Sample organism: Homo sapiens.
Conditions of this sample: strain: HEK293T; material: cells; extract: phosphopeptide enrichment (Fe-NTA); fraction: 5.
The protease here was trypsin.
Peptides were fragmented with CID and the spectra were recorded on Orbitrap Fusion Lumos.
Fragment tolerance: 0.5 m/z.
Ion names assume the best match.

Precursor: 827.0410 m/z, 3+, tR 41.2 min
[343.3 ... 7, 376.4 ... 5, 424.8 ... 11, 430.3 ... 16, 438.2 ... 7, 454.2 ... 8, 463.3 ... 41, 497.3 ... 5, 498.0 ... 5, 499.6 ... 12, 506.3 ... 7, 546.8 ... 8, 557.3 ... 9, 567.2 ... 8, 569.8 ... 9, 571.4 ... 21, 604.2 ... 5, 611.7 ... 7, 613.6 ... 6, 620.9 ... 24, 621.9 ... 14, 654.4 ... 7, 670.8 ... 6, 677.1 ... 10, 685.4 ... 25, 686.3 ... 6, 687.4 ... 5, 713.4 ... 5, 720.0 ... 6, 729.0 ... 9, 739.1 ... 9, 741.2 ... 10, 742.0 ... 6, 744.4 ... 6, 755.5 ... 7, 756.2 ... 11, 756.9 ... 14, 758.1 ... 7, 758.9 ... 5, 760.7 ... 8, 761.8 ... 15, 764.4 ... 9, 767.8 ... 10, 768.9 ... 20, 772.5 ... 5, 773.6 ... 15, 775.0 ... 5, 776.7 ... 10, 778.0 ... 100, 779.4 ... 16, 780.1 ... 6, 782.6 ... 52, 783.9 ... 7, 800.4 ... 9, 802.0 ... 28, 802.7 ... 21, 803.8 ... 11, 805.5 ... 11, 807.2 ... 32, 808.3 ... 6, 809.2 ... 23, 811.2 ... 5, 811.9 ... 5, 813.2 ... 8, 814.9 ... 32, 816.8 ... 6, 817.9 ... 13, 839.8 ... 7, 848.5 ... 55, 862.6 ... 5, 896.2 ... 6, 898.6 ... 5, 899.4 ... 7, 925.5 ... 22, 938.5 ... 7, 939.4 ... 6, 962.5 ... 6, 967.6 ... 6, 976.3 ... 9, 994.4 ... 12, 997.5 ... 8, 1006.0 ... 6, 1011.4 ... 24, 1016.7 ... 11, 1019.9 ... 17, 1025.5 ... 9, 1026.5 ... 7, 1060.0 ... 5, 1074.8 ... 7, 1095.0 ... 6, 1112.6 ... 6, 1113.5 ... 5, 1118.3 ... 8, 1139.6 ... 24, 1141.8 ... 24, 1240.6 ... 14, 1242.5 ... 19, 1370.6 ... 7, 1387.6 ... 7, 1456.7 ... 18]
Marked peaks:
343.3: y(3)
430.3: y(4)
567.2: y(5)
654.4: y(6)
925.5: y(9)
463.3: y(9)^2
546.8: y(10)^2
670.8: y(12)^2
557.3: b(3)
685.4: b(4)
848.5: b(5)
1011.4: b(6)
1139.6: b(7)
1240.6: b(8)
1387.6: b(9)
778.0: b(10)^2
1025.5: b(15)^2
498.0: y(10)-98^2
571.4: y(11)-98^2
1456.7: b(10)-98
729.0: b(10)-98^2
768.9: b(10)-18^2
1019.9: b(16)-98^2
994.4: b(6)-17 or y(10)-98
686.3: b(4) iso1
Leading candidate: (+229.16)-TPEQYYQTFS(+79.97)PSSSHSPAR (99%)
Modified residues: a TMT 6/10/11-plex tag on the N-terminus and phosphorylation on S10; Monoisotopic mass: 2478.1056 Da; Matched intensity: 39%; Backbone bonds with an ion: 12 of 18; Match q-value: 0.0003; Source protein: Retinoic acid-induced protein 1 (RAI1, Q7Z5J4); Position in protein: 330-348; Measured neutral mass: 2478.101 Da; Order not fixed by the main ion series: T1-E3, P11-S13, P17-R19